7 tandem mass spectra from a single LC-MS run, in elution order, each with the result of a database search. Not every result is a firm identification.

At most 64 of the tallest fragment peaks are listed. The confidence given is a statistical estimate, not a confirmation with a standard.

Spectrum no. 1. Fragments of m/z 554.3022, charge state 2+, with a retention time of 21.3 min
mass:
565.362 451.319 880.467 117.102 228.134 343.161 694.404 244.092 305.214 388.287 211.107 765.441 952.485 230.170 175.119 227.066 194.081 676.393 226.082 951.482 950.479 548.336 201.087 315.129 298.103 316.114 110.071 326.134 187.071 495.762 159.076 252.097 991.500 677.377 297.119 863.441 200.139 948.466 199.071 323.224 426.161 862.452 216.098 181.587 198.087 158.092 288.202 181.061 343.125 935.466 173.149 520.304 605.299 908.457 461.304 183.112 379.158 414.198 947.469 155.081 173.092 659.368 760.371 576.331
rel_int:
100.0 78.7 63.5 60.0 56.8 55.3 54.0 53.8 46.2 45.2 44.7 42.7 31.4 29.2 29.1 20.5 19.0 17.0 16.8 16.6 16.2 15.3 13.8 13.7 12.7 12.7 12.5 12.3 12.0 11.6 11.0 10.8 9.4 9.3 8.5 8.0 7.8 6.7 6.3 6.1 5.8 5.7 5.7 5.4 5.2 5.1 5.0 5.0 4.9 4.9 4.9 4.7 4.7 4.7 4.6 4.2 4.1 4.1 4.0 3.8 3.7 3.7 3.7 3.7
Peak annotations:
| m/z | ion |
|---|---|
| 159.08 | internal-DA-CO |
| 173.09 | internal-AE-CO |
| 187.07 | internal-DA |
| 200.14 | a2 |
| 201.09 | internal-AE |
| 211.11 | b2-NH3 |
| 216.10 | internal-QD-CO |
| 228.13 | b2 |
| 244.09 | internal-QD |
| 298.10 | internal-DAE-H2O |
| 305.21 | whole tag |
| 315.13 | internal-QDA |
| 316.11 | internal-DAE |
| 326.13 | b3-NH3 |
| 343.16 | b3 |
| 414.20 | b4 |
| 451.32 | y1 |
| 495.76 | y6-H2O²⁺ |
| 548.34 | y2-NH3 |
| 565.36 | y2 |
| 676.39 | y3-H2O |
| 677.38 | y3-NH3 |
| 694.40 | y3 |
| 765.44 | y4 |
| 862.45 | y5-H2O |
| 863.44 | y5-NH3 |
| 880.47 | y5 |
| 991.50 | y6-NH3 |
Putative peptide: VQDAENK[TMTpro]
Assignment confidence: 0.99
Chemical formula: C40[13C]7H79N11[15N]2O17
Precursor error: +0.5 ppm
Share of listed intensity explained: 65%
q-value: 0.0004
Organism: Mus musculus
Precursor neutral mass: 1106.590 Da

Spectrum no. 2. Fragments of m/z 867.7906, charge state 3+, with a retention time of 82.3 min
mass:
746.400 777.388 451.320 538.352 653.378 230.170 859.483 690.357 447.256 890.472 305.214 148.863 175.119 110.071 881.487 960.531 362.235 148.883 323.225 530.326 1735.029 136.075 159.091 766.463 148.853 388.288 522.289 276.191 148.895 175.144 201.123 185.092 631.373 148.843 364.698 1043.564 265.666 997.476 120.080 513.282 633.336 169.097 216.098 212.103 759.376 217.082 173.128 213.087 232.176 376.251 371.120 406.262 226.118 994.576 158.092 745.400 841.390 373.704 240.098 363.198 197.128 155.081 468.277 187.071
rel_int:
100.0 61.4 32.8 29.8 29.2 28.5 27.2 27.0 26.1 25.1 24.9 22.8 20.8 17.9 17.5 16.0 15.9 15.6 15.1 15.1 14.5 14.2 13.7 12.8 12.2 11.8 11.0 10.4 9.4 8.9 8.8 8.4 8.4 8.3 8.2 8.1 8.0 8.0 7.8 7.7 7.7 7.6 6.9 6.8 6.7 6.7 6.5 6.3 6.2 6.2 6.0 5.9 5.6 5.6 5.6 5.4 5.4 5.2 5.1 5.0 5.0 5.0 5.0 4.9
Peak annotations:
| m/z | ion |
|---|---|
| 305.21 | whole tag |
| 362.24 | b1 |
| 451.32 | y1 |
| 530.33 | b3 |
| 538.35 | y2 |
| 631.37 | b4 |
| 653.38 | y3 |
| 746.40 | b5 |
| 766.46 | y4 |
| 859.48 | b6 |
| 881.49 | y5 |
| 960.53 | b7 |
| 994.58 | y6 |
| 1043.56 | b8-H2O |
Putative peptide: [TMTpro]-GPATDITTASQGDSLDLDSK[TMTpro] isolated at M+1
Assignment confidence: 0.99
Chemical formula: C97[13C]14H184N24[15N]4O42
Share of listed intensity explained: 38%
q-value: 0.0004
Organism: Mus musculus
Precursor neutral mass: 2600.350 Da (M+1 peak)

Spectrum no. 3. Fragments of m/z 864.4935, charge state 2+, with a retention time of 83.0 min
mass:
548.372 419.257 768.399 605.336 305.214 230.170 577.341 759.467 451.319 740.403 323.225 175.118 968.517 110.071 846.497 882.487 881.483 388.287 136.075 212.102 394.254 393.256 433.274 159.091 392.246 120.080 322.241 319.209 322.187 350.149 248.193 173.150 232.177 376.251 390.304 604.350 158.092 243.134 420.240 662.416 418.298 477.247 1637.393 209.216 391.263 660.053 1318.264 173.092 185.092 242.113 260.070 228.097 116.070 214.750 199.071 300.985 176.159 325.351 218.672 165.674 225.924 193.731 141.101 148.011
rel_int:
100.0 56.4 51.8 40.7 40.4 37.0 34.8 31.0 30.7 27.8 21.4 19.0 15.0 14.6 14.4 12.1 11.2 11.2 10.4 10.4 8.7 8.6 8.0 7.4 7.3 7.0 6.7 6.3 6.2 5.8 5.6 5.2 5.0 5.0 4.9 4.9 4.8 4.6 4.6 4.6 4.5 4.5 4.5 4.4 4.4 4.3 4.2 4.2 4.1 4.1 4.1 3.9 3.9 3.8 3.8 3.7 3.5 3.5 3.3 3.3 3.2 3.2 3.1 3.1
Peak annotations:
| m/z | ion |
|---|---|
| 136.08 | Imm-Y |
| 159.09 | Imm-W |
| 185.09 | internal-SP |
| 212.10 | internal-PN |
| 305.21 | whole tag |
| 350.15 | internal-WY |
| 391.26 | a1 |
| 419.26 | b1 |
| 451.32 | y1 |
| 548.37 | y2 |
| 577.34 | a2 |
| 605.34 | b2 |
| 662.42 | y3 |
| 740.40 | a3 |
| 759.47 | y4 |
| 768.40 | b3 |
| 846.50 | y5 |
| 881.48 | b4 |
| 882.49 | b4 M+1 |
| 968.52 | b5 |
Putative peptide: [TMTpro]-NWYISPNPK[TMTpro] isolated at M+1
Assignment confidence: 0.99
Chemical formula: C69[13C]14H125N15[15N]4O20
Share of listed intensity explained: 64%
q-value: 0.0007
Organism: Mus musculus
Precursor neutral mass: 1726.972 Da (M+1 peak)

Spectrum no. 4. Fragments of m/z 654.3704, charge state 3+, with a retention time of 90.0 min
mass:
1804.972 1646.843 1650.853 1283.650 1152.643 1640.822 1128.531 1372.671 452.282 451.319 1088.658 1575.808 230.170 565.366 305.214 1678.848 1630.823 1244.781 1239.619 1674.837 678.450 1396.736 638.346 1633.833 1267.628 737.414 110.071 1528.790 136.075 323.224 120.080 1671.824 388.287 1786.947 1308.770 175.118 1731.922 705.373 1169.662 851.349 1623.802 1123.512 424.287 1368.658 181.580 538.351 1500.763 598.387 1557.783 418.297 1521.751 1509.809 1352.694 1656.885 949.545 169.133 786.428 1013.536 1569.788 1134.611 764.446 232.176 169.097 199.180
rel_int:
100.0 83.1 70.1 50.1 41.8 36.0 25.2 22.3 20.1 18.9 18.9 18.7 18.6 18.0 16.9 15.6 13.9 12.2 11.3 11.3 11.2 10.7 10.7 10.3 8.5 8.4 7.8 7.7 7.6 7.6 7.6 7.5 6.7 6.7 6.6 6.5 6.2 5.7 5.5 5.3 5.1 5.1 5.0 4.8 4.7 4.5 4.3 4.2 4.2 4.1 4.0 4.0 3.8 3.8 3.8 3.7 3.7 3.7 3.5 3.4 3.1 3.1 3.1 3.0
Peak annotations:
| m/z | ion |
|---|---|
| 120.08 | Imm-F |
| 305.21 | whole tag |
| 424.29 | a1 |
| 451.32 | y1 |
| 452.28 | b1 |
| 538.35 | y2 |
| 565.37 | b2 |
| 678.45 | b3 |
| 786.43 | y4 |
| 1283.65 | y9 |
| 1396.74 | y10 |
| 1509.81 | y11 |
Putative peptide: [TMTpro]-FLIPNASQPESK[TMTpro] with a sodium ion in place of a proton (+21.982 Da) (unlocalised)
Assignment confidence: 0.90
Organism: Mus musculus
Precursor neutral mass: 1960.089 Da

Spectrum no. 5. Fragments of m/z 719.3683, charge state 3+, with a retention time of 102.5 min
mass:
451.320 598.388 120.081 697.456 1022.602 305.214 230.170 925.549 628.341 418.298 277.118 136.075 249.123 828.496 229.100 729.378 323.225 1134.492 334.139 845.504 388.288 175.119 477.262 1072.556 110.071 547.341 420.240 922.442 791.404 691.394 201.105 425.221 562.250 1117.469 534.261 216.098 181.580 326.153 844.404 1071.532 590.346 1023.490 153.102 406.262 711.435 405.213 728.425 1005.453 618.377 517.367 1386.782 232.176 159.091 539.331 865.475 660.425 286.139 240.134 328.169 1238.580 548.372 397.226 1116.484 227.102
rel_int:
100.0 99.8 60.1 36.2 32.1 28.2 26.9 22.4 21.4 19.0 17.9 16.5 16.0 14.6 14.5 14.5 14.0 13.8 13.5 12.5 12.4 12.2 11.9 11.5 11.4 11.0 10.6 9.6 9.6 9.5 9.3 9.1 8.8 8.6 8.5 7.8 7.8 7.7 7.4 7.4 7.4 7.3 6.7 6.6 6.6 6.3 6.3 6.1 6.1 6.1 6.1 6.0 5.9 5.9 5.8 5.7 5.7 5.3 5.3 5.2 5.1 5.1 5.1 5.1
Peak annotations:
| m/z | ion |
|---|---|
| 120.08 | Imm-F |
| 201.11 | internal-PM-CO |
| 216.10 | internal-NT |
| 227.10 | internal-EP |
| 229.10 | internal-PM |
| 249.12 | a2 |
| 277.12 | b2 |
| 286.14 | internal-EGV |
| 305.21 | whole tag |
| 326.15 | internal-PPM |
| 328.17 | internal-PMV |
| 334.14 | b3 |
| 425.22 | internal-PPMV |
| 451.32 | y1 |
| 562.25 | b5 |
| 598.39 | y2 |
| 697.46 | y3 |
| 828.50 | y4 |
| 925.55 | y5 |
| 1005.45 | b9 |
| 1022.60 | y6 |
| 1116.48 | b10-H2O |
| 1117.47 | b10-NH3 |
| 1134.49 | b10 |
Putative peptide: FEGVELNTDEPPMVFK[TMTpro]
Assignment confidence: 0.99
Chemical formula: C92[13C]7H151N19[15N]2O30S
Precursor error: -0.1 ppm
Share of listed intensity explained: 59%
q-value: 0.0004
Organism: Mus musculus
Precursor neutral mass: 2155.083 Da

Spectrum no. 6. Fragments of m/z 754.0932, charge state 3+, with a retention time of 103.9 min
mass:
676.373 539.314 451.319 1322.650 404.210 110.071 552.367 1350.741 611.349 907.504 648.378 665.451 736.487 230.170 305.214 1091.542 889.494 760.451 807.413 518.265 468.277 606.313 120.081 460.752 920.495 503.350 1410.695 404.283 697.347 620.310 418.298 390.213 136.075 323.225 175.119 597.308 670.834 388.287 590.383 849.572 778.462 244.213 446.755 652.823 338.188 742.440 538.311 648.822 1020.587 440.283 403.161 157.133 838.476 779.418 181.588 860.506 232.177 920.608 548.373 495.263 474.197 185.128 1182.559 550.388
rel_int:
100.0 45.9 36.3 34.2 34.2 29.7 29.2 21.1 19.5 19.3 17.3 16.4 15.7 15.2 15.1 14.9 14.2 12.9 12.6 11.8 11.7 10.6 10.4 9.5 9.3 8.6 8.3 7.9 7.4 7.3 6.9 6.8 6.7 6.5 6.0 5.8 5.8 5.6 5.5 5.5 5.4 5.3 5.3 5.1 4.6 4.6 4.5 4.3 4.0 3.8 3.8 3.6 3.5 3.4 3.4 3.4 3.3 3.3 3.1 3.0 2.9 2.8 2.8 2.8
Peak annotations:
| m/z | ion |
|---|---|
| 110.07 | Imm-H |
| 120.08 | Imm-F |
| 136.08 | Imm-Y |
| 157.13 | internal-AL-CO |
| 185.13 | internal-AL |
| 305.21 | whole tag |
| 404.21 | b4²⁺ |
| 440.28 | a1 |
| 451.32 | y1 |
| 460.75 | b5²⁺ |
| 468.28 | b1 |
| 518.27 | b6²⁺ |
| 539.31 | b2 |
| 552.37 | y2 |
| 620.31 | b8²⁺ |
| 648.38 | a3 |
| 665.45 | y3 |
| 670.83 | b9²⁺ |
| 676.37 | b3 |
| 697.35 | b10-H2O²⁺ |
| 736.49 | y4 |
| 779.42 | a4 |
| 807.41 | b4 |
| 849.57 | y5 |
| 920.50 | b5 |
| 920.61 | y6 |
| 1322.65 | b9-H2O |
Putative peptide: [TMTpro]-YAHMIN[Deamidated]GFTALALTK[TMTpro]
Assignment confidence: 0.98
Chemical formula: C92[13C]14H168N20[15N]4O27S
Precursor error: -0.2 ppm
Share of listed intensity explained: 64%
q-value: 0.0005
Organism: Mus musculus
Precursor neutral mass: 2259.258 Da

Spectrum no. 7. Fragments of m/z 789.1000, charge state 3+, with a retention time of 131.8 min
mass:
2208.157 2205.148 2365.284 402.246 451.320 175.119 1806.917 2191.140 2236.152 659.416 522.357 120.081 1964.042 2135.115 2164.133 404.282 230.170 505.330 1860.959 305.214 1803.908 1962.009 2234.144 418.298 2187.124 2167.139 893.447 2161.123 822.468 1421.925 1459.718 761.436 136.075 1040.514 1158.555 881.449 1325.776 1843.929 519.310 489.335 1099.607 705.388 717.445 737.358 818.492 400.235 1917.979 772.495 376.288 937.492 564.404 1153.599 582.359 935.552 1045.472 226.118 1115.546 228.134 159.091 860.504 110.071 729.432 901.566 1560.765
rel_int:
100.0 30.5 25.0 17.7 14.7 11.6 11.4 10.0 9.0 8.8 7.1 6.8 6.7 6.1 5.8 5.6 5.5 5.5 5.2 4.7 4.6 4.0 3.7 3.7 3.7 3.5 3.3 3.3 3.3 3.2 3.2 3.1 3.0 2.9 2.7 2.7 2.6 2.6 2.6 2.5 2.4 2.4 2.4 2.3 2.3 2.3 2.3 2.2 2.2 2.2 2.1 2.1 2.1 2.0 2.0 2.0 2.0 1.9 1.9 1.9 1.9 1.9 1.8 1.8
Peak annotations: -
Putative peptide: unidentified
Precursor neutral mass: 2364.278 Da

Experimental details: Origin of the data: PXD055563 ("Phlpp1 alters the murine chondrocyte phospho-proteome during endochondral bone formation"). The sample derives from Mus musculus. The study asks whether the phosphatases Phlpp1 and Phlpp2 regulate endochondral ossification and how their loss changes chondrocyte signaling. Chondrocytes from wild type, Phlpp1-/-, Phlpp2-/- and Phlpp1/2 double knockout mice were profiled by TMTpro-multiplexed total and phospho-proteomics, alongside transcriptomics. Cell lysis in SDS/TEAB, S-trap trypsin digestion, TMTpro labelling, basic pH fractionation into 12 concatenated fractions; part analysed as total proteome, rest Fe-NTA phosphopeptide enriched; nanoLC C18 120 min gradient, Orbitrap Eclipse DDA. Experimental condition: material: chondrocytes; extract: total protein (unenriched); fraction: 06. The digestion used trypsin.